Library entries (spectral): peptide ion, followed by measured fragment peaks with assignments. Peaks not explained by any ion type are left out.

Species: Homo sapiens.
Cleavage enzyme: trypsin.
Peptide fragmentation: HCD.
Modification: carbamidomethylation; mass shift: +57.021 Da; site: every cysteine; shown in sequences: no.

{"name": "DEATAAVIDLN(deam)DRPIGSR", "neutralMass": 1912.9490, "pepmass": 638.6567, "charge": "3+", "mz": [102.0554, 175.1191, 217.0819, 226.1188, 242.1496, 244.1284, 245.0768, 316.1139, 343.2100, 399.1507, 400.7223, 458.2347, 511.2975, 514.7781, 529.3090, 572.2918, 628.8319, 678.3665, 685.4106, 713.8856, 749.4052, 799.9301, 800.4338, 835.4481, 835.9489], "intensity": [238, 228, 516, 89, 87, 85, 752, 215, 243, 123, 999, 157, 79, 518, 159, 95, 188, 212, 85, 385, 343, 200, 371, 127, 209], "annotation": ["imm E", "y1", "a2", "int ATA-H2O", "int AAV", "int ATA", "b2", "b3", "y6^2", "b4-H2O", "y7^2", "y8^2", "y5-H2O", "y9^2", "y5", "y10^2", "y11^2", "y12^2", "y6", "y13^2", "y14^2", "y15^2", "y7", "y16^2", "y16^2 M+1"]}
Chance of being right: 0.99

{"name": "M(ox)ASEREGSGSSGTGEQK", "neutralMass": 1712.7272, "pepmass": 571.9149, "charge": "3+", "mz": [101.0708, 102.0547, 117.0661, 129.1025, 130.0863, 145.0609, 147.0767, 147.1130, 155.0816, 159.0766, 175.0717, 191.0852, 219.0801, 257.1608, 258.1451, 275.1720, 281.6448, 306.1119, 315.1306, 344.6672, 353.6703, 388.1811, 389.1635, 397.1858, 404.2148, 432.6796, 461.1892, 461.2385, 495.7033, 504.7058, 548.2294, 550.5843, 562.2830, 565.9137, 566.2433, 567.7300, 619.3062, 640.2974, 689.3113, 695.8186, 696.3074, 704.8197, 706.3384, 720.2976, 739.3323, 748.3357, 774.8447, 777.3229, 783.8540, 793.3686, 850.3926, 857.3804, 864.3546, 921.3766, 937.4299, 1008.4162], "intensity": [47, 32, 17, 75, 34, 25, 16, 97, 31, 12, 14, 324, 161, 41, 79, 105, 17, 21, 15, 36, 15, 14, 24, 13, 21, 15, 18, 88, 18, 14, 12, 999, 68, 45, 111, 13, 162, 39, 13, 25, 24, 93, 155, 12, 102, 506, 46, 16, 317, 42, 55, 13, 24, 32, 15, 24], "annotation": ["imm Q", "imm E", "int GS-CO", "y1-H2O", "y1-NH3", "int GS", "int SS-CO", "y1", "b2-CH4SO", "int AS", "int SS", "a2", "b2", "y2-H2O", "y2-NH3", "y2", "y5^2", "b3", "int GEQ", "y7-H2O^2", "y7^2", "y8-H2O^2", "b7^2", "y8^2", "y3", "b8^2", "b9^2", "y4", "b10-H2O^2", "b10^2", "b11^2", "precursor-CH4SO^3", "y5", "precursor-H2O^3", "precursor-NH3^3", "b12-H2O^2", "y6", "y13^2", "y7-NH3", "y14-H2O^2", "y14-NH3^2", "y14^2", "y7", "b6", "y15-H2O^2", "y15^2", "y16-H2O^2", "b7", "y16^2", "y8", "y9", "b9-CH4SO", "b8", "b9", "y10", "b10"]}
Chance of being right: 0.99

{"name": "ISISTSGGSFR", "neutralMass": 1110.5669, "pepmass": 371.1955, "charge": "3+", "mz": [112.0872, 115.0506, 117.0662, 120.0810, 145.0608, 158.0924, 161.0920, 171.0763, 173.1284, 175.1190, 183.1129, 189.0869, 196.1082, 201.1234, 202.0819, 205.1133, 224.6187, 233.6240, 253.1295, 270.1446, 288.1553, 296.1967, 305.1608, 314.2076, 322.1874, 383.2289, 401.2396, 409.2192, 449.2110, 466.2399, 505.2510, 506.2328, 523.2623, 592.2851, 610.2943, 711.3430, 780.3639, 798.3735], "intensity": [34, 62, 88, 222, 120, 87, 56, 85, 779, 292, 72, 50, 35, 513, 39, 90, 145, 55, 84, 124, 97, 156, 92, 42, 278, 64, 38, 319, 49, 491, 70, 49, 999, 92, 298, 61, 49, 212], "annotation": ["imm R-NH3", "int GG", "int SG-CO", "imm F", "int SG", "y1-NH3", "int ST-CO", "int ST-H2O", "a2", "y1", "b2-H2O", "int ST", "y3-H2O^2", "b2", "int SGG", "y3^2", "y4-H2O^2", "y4^2", "y5-H2O^2", "int SIS-H2O", "int SIS", "b3-H2O", "y2-NH3", "b3", "y2", "b4-H2O", "b4", "y3", "y4-NH3", "y4", "y5-H2O", "y5-NH3", "y5", "y6-H2O", "y6", "y7", "y8-H2O", "y8"]}
Chance of being right: 0.99